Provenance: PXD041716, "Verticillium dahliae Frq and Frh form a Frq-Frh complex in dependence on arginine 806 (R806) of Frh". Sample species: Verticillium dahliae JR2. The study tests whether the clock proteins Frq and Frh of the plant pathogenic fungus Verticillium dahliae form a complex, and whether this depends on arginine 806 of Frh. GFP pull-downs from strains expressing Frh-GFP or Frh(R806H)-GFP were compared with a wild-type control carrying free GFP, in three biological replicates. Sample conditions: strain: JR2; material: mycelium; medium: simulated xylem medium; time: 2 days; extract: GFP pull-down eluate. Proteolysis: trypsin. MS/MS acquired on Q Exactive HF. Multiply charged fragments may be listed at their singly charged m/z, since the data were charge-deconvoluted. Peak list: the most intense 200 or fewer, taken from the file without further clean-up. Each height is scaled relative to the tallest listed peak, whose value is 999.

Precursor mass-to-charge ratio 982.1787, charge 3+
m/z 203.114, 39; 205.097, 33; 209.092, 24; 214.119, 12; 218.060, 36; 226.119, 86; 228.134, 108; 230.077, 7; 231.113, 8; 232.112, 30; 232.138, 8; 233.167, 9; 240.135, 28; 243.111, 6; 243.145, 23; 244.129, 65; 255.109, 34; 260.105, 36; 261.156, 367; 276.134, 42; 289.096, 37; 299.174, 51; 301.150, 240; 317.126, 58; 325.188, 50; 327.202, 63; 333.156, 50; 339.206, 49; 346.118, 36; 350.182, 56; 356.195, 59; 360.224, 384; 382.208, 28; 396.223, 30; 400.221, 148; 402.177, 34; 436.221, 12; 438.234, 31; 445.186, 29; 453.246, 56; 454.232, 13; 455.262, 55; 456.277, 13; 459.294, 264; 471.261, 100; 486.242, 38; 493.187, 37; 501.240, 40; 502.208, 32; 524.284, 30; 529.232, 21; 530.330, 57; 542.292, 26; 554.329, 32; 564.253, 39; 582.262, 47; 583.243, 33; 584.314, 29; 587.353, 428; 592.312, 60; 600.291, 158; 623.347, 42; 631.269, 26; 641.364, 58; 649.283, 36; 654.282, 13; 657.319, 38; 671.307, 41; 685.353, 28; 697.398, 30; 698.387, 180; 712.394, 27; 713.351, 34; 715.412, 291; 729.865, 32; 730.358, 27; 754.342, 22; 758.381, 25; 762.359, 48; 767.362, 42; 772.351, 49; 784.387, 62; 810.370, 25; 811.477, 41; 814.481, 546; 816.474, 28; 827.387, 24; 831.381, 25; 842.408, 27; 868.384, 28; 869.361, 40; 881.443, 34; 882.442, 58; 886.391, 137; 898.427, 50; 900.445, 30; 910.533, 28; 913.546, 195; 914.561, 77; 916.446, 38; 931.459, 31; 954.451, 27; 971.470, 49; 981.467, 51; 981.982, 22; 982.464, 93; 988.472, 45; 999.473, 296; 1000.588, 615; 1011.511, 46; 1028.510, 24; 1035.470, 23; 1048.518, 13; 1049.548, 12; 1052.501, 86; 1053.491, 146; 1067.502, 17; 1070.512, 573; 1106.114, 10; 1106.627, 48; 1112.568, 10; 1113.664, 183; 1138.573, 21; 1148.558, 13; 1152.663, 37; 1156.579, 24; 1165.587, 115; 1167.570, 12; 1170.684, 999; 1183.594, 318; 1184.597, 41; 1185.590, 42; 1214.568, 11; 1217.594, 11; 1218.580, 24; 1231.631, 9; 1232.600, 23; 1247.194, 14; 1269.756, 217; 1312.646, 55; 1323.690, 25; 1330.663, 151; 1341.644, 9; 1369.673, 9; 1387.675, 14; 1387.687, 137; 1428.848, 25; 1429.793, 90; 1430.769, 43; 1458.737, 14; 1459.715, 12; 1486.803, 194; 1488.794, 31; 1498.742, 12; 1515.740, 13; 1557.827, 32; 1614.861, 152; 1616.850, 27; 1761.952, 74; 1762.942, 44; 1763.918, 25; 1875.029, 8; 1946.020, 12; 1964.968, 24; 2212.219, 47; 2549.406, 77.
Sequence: TAQVAEGDNIAIFGAGC[Carbamidomethyl]VGLSVVQGAVVNK
Confidence: near certain
Elemental formula: C127H210N36O42S; Monoisotopic mass: 2943.5124 Da; Precursor error: +0.6 ppm; Share of listed intensity explained: 72%; Cleavages seen: 25 of 29; Protein's organism: Verticillium dahliae; Measured neutral mass: 2943.514 Da; Termini: one end was not made by the enzyme; Order not shown by the fragments: T1-Q3, E6-G7, N29-K30
Annotation: 261.156 y2, 360.224 y3, 459.294 y4, 530.330 y5, 587.353 y6, 715.412 y7, 814.481 y8, 913.546 y9, 1000.588 y10, 1113.664 y11, 1170.684 y12, 1269.756 y13, 1429.793 y14, 1486.803 y15, 1557.827 y16, 1614.861 y17, 1761.952 y18, 1875.029 y19, 301.150 b3, 400.221 b4, 471.261 b5, 657.319 b7, 772.351 b8, 886.391 b9, 999.473 b10, 1070.512 b11, 1183.594 b12, 1330.663 b13, 1387.687 b14, 1458.737 b15, 1515.740 b16, 243.145 y2-H2O, 244.129 y2-NH3, 698.387 y7-NH3, 1152.663 y12-H2O, 382.208 b4-H2O, 453.246 b5-H2O, 454.232 b5-NH3, 754.342 b8-H2O, 868.384 b9-H2O, 869.361 b9-NH3, 1052.501 b11-H2O, 1053.491 b11-NH3, 1165.587 b12-H2O, 1312.646 b13-H2O, 1369.673 b14-H2O, 205.097 internal-FG, 214.119 internal-VN, 218.060 internal-GC[Carbamidomethyl], 228.134 internal-QV, 230.077 internal-DN, 232.112 internal-C[Carbamidomethyl]V-CO, 260.105 internal-C[Carbamidomethyl]V, 276.134 internal-FGA, 289.096 internal-AGC[Carbamidomethyl], 317.126 internal-GC[Carbamidomethyl]V, 327.202 internal-VVQ, 333.156 internal-FGAG, 346.118 internal-GAGC[Carbamidomethyl], 356.195 internal-VQGA, 1184.597 b12 isotope, 1185.590 b12 2nd isotope, 1762.942 y18 isotope